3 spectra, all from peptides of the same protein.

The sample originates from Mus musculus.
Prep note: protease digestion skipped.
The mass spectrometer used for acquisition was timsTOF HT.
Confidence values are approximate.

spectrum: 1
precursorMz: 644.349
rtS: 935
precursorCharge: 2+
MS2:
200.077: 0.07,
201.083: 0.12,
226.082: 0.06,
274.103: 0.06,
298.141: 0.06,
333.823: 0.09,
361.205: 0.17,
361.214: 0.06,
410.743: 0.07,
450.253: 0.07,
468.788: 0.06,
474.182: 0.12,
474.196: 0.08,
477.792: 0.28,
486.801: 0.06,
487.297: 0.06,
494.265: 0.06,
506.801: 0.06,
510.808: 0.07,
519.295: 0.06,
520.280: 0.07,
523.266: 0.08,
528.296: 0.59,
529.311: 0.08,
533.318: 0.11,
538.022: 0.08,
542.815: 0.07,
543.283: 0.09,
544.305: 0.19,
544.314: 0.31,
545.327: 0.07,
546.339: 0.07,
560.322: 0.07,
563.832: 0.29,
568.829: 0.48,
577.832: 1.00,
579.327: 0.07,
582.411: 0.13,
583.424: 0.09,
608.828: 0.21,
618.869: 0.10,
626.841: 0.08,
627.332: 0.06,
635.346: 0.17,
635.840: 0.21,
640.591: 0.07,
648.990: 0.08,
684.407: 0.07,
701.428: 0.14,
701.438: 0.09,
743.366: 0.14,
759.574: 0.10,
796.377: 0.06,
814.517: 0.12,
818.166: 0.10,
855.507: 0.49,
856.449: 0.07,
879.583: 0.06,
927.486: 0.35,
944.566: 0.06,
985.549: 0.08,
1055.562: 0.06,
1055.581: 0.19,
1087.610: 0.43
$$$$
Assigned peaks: y3 +KVD at 361.205, y5 +LA at 545.327, y6 +R at 701.428, y7 +I at 814.517, y10 +GSE at 1087.610, y10++ at 544.305, y11++ +E at 608.828, b5 at 474.182, b7 +IR at 743.366, b8 +L at 856.449, b9 +A at 927.486, b10 +K at 1055.581, b10++ at 528.296, b11++ +V at 577.832, y6-NH3 at 684.407, precursor-H2O++ at 635.346, precursor-NH3++ at 635.840, internal-EGS at 274.103
Candidate: AEGSEIRLAKVD
Estimated probability: 0.99
Runners-up: none in contention

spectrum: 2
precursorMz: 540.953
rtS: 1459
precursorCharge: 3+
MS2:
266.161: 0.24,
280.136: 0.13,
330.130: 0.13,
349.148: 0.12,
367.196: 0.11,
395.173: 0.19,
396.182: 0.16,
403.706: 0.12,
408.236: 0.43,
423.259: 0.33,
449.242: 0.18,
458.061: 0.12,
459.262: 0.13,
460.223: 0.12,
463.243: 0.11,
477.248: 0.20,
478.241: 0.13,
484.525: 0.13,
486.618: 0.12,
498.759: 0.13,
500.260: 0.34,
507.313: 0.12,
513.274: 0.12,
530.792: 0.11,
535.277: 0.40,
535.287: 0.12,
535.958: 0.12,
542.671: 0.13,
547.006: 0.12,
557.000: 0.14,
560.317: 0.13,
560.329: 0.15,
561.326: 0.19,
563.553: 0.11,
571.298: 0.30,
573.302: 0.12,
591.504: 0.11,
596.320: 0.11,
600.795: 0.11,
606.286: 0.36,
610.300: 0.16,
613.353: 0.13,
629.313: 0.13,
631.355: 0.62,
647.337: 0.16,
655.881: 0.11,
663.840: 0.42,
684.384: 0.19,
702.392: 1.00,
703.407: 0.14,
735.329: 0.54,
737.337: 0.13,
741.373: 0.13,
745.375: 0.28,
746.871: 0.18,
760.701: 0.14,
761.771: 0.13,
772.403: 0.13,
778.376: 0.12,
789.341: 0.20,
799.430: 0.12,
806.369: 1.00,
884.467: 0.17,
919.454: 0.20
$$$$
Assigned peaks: y3 +KYL at 423.259, y4 +H at 560.317, y5 +A at 631.355, y6 +A at 702.392, y7++ +L at 408.236, y13++ at 746.871, b4 at 477.248, b5 +E at 606.286, b6 +E at 735.329, b7 +A at 806.369, b8 +L at 919.454, b8++ at 460.223, b12++ at 663.840, b13++ +Y at 745.375, b7-NH3 at 789.341, b7-NH3++ at 395.173, a7 at 778.376, precursor-NH3+++ at 535.277, internal-HK at 266.161, internal-EEA at 330.130, internal-SNF at 349.148, internal-AHKY at 500.260
Candidate: KSNFEEALAAHKYL
Estimated probability: 0.99
Runners-up: none in contention

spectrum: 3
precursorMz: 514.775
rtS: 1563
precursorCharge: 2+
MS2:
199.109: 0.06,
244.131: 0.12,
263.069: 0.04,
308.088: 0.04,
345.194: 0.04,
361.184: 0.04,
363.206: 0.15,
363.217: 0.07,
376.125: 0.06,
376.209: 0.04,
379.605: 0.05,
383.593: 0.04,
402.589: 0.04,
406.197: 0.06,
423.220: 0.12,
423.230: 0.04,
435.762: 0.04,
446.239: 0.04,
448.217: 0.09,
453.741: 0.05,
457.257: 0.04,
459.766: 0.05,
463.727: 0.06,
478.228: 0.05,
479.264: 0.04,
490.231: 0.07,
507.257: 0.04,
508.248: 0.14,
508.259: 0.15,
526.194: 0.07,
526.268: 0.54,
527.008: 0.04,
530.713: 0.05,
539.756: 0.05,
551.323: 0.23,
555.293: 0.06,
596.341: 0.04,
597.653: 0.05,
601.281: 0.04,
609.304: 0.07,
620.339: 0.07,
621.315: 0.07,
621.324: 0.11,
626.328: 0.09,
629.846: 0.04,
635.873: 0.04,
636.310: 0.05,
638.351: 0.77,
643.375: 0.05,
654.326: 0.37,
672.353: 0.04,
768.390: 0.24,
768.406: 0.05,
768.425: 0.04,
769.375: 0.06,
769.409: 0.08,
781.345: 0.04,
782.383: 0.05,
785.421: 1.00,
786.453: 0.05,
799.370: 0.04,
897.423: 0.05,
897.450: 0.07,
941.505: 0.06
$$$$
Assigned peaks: y3 +YQL at 423.220, y4 +K at 551.323, y5 +S at 638.351, y6 +F at 785.421, y8 +GV at 941.505, b3 +SGV at 244.131, b5 +FS at 478.228, b7 +KY at 769.375, b8 +Q at 897.450, y3-NH3 at 406.197, y5-H2O at 620.339, y5-NH3 at 621.324, y6-NH3 at 768.390, internal-FSK-H2O at 345.194, internal-FSK at 363.206, internal-SKYQ at 507.257, internal-FSKY at 526.268
Candidate: SGVFSKYQL
Estimated probability: 0.99
Runners-up: none in contention

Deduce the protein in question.
Protein disulfide-isomerase (P4hb, P09103).

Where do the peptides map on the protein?
KSNFEEALAAHKYL (33-46), AEGSEIRLAKVD (74-85), SGVFSKYQL (192-200).

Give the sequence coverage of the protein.
They cover 7% of the protein, 35 of its 509 residues.